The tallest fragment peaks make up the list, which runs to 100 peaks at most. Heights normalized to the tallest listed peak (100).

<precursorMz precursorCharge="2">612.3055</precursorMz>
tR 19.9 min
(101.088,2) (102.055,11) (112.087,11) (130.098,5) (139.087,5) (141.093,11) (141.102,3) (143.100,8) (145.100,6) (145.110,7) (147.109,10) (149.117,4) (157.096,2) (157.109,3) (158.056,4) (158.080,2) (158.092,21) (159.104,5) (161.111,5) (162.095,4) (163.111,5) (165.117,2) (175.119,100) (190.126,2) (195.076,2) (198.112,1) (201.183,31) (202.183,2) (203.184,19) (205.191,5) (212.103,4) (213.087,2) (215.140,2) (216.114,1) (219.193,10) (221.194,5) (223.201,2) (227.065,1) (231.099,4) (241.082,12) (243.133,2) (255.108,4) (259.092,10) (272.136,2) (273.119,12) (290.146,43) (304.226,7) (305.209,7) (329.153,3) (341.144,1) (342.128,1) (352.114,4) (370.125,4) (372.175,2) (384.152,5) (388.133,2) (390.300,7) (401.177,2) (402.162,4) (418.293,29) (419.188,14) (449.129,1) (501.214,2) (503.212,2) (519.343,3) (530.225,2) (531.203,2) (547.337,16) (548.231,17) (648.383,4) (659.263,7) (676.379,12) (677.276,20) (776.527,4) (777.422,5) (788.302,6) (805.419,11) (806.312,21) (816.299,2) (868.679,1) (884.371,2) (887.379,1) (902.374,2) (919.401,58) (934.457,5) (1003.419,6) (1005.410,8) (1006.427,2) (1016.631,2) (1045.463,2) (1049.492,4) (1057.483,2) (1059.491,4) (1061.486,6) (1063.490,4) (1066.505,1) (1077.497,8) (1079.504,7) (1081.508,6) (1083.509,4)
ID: [+304.2054]-LEEEEDR (prob. 0.99)
Modified residues: an iTRAQ 8-plex tag on the N-terminus
Intensity explained: 55%
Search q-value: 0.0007
Protein: Myosin-11 (MYH11, P35749)
Location: 931-937
Protein's organism: Homo sapiens
Stretches of unproven order: none
Ion assignments: 102.055 = imm E; 112.087 = imm R-NH3; 157.109 = y(1)-H2O; 158.092 = y(1)-NH3; 175.119 = y(1); 231.099 = int EE-CO; 241.082 = int EE-H2O; 259.092 = int EE; 272.136 = y(2)-H2O; 273.119 = y(2)-NH3; 290.146 = y(2); 305.209 = tag ion; 370.125 = int EEE-H2O; 388.133 = int EEE; 390.300 = a(1); 401.177 = y(3)-H2O; 402.162 = y(3)-NH3; 418.293 = b(1); 419.188 = y(3); 519.343 = a(2); 530.225 = y(4)-H2O; 531.203 = y(4)-NH3; 547.337 = b(2); 548.231 = y(4); 648.383 = a(3); 659.263 = y(5)-H2O; 676.379 = b(3); 677.276 = y(5); 788.302 = y(6)-H2O; 805.419 = b(4); 806.312 = y(6); 934.457 = b(5); 1049.492 = b(6)

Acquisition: Biological source: Homo sapiens. Experimental condition: material: uterosacral ligament connective tissue. Enzyme: trypsin. Acquisition was done on Q Exactive.